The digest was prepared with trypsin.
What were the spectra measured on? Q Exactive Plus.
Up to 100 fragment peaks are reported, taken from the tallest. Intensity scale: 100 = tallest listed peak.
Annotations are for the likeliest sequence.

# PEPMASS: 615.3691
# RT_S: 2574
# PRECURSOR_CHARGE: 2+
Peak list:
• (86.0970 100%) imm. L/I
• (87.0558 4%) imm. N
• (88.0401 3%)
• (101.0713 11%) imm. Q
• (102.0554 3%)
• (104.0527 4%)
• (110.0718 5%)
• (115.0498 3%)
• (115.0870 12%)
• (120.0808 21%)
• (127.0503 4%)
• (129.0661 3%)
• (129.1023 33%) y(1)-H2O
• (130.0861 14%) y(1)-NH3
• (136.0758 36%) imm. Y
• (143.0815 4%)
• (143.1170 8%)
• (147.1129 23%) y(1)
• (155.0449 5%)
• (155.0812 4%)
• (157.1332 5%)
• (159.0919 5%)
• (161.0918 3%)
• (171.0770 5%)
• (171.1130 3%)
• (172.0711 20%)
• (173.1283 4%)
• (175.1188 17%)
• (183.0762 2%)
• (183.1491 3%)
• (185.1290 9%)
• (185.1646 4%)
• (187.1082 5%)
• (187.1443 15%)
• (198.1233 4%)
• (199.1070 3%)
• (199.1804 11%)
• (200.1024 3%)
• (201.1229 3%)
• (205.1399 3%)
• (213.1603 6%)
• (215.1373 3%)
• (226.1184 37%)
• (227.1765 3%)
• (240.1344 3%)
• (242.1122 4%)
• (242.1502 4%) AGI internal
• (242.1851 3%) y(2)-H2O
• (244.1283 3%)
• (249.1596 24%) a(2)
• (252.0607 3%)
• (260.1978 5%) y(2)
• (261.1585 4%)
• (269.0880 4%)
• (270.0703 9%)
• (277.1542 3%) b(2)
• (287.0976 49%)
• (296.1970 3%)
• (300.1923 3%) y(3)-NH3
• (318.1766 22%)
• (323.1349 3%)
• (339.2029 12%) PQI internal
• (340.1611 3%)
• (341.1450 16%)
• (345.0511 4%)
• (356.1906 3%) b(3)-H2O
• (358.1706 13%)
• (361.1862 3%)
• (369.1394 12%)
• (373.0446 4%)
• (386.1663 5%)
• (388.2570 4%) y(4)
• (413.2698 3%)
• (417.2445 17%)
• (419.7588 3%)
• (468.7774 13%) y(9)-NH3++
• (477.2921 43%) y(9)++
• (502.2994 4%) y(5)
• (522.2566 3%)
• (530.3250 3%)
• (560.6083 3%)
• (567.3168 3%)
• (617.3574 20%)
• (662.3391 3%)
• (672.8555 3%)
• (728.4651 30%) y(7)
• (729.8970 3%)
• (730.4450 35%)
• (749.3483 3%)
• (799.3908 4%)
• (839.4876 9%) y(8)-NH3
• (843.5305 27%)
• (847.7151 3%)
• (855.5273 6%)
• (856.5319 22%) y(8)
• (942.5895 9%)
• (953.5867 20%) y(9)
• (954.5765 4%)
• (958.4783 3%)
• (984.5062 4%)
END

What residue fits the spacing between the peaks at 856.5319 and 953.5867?
Delta = 97.0548; match: proline (P) (residue mass 97.0528).

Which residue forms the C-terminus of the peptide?
Lysine, i.e. K.

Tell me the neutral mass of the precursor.
That works out to 1228.724 Da: (m/z − 1.00728) × 2.

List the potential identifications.
LYPQILNAGIK 0.99

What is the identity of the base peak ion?
You are looking at imm. L/I at m/z 86.0970, which corresponds to the immonium ion of leucine or isoleucine.